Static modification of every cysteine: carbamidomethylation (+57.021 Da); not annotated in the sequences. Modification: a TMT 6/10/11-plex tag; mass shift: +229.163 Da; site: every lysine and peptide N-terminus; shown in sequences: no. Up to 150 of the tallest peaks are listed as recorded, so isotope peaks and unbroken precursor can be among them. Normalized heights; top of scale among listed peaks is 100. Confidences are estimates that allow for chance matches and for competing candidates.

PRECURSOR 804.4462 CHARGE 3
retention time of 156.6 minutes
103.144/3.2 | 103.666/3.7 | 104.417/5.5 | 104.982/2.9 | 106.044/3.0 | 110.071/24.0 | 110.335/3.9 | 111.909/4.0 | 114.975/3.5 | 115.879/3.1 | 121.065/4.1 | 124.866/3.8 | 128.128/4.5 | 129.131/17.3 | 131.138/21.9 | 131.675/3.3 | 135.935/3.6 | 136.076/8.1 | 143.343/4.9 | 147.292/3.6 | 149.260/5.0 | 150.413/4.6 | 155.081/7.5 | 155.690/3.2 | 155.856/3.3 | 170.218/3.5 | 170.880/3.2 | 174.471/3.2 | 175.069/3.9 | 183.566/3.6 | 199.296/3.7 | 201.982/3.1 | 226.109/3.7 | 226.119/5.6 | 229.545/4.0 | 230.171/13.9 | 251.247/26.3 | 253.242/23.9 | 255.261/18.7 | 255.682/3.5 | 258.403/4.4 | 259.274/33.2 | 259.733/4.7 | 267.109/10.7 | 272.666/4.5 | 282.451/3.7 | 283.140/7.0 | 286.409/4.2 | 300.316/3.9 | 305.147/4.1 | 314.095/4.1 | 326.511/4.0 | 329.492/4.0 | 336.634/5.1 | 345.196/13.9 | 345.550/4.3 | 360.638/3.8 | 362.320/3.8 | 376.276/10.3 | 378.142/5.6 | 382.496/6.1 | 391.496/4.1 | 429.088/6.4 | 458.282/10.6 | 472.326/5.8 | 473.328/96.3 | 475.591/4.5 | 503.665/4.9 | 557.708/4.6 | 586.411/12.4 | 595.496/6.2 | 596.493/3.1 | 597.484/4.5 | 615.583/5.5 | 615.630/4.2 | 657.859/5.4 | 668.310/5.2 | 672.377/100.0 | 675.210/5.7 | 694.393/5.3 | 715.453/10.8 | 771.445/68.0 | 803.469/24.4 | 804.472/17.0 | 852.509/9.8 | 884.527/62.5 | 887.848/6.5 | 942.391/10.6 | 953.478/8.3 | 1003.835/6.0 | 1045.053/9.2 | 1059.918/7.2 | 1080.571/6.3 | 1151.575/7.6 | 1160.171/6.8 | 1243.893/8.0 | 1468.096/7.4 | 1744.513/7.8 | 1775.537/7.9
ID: DIVDVLPGAGTYEHEIPK
Chance of being right: 99%
Chemical formula: C104[13C]8H177N23[15N]2O33 | Matched intensity: 51% | From protein: Protein pitchfork (MGAL_10B003005, A0A8B6C3X9) | Residues: 124-141 | Protein's organism: Mytilus galloprovincialis | Measured neutral mass: 2410.317 Da | Order not fixed by the main ion series: V3-D4, P7-E13
Identified fragments: 110.071 [immonium H], 128.128 [tag reporter], 129.131 [tag reporter], 131.138 [tag reporter], 136.076 [immonium Y], 155.081 [int PG], 226.119 [int PGA], 230.171 [intact tag], 267.109 [int EH], 283.140 [int PGAG], 345.196 [b1], 376.276 [y1], 458.282 [b2], 473.328 [y2], 586.411 [y3], 672.377 [b4], 715.453 [y4], 771.445 [b5], 852.509 [y5], 884.527 [b6]

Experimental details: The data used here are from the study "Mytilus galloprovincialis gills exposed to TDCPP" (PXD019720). The specimen is from Mytilus galloprovincialis. The sample: run type: fraction series; material: gills; mixed conditions: control, solvent control (acetone) and TDCPP 10 µg/L at 7 and 28 days; extract: high pH reversed-phase peptide fraction; fraction: fraction 4. Protein cleavage by trypsin. MS instrument: LTQ Orbitrap Elite.